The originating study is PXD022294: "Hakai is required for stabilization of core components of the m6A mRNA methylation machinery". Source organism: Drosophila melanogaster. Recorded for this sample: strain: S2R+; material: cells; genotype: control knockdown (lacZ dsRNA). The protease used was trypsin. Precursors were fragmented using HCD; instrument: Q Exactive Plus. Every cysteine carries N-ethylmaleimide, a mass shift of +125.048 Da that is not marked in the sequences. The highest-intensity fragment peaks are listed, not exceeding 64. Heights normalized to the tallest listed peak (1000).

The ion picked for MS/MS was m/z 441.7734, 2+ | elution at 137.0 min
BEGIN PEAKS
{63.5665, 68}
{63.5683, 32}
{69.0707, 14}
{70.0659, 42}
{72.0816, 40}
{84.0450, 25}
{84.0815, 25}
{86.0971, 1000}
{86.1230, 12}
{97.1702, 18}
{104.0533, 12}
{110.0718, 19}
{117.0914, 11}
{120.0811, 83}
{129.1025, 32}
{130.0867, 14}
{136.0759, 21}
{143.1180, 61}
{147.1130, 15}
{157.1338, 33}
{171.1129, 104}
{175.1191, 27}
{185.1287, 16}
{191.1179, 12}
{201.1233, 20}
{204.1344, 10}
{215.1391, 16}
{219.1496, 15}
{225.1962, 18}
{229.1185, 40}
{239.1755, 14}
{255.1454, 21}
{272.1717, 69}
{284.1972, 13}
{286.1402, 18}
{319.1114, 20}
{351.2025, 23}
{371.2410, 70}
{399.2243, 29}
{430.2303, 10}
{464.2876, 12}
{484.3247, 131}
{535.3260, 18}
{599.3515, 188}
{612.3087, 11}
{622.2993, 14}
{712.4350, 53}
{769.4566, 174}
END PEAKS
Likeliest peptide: LGLDLVPR
Confidence: very high
Modified residues: none
Molecular formula: C40H71N11O11
Calculated monoisotopic mass: 881.5335 Da
Precursor mass error: -1.4 ppm
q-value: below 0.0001
Protein: Sponge, isoform E (spg, Q9VAS8)
Protein's organism: Drosophila melanogaster
Neutral mass: 881.532 Da
Residues the ladder does not order: none
Assignments: 70.0659 (P immonium) | 72.0816 (V immonium) | 86.0971 (L/I immonium) | 143.1180 (a2) | 171.1129 (b2) | 175.1191 (y1) | 201.1233 (int LD-CO) | 229.1185 (int LD) | 255.1454 (y2-NH3) | 272.1717 (y2) | 284.1972 (b3) | 286.1402 (int GLD) | 371.2410 (y3) | 399.2243 (b4) | 484.3247 (y4) | 599.3515 (y5) | 712.4350 (y6) | 769.4566 (y7)